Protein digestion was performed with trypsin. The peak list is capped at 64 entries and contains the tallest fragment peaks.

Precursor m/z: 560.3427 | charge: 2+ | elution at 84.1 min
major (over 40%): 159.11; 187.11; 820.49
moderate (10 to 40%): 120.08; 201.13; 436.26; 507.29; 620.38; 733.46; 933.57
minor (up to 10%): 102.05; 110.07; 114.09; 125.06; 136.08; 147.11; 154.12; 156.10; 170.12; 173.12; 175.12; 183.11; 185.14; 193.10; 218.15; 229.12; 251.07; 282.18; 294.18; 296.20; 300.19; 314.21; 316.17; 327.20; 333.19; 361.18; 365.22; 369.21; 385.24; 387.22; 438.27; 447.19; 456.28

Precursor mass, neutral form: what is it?
(m/z − 1.00728) × 2 = 1118.671 Da.

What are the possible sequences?
1. SVLSILAAAFK (99%)

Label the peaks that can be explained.
imm F 120.08, y1 147.11, a2 159.11, b2 187.11, b3-H2O 282.18, y2 294.18, internal-LSI-H2O 296.20, b3 300.19, internal-LSI 314.21, internal-LAAA 327.20, y3 365.22, b4-H2O 369.21, internal-SILA 385.24, b4 387.22, y4 436.26, y5 507.29, y6 620.38, y7 733.46, y8 820.49, y9 933.57

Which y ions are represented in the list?
y1, y2, y3, y4, y5, y6, y7, y8 and y9.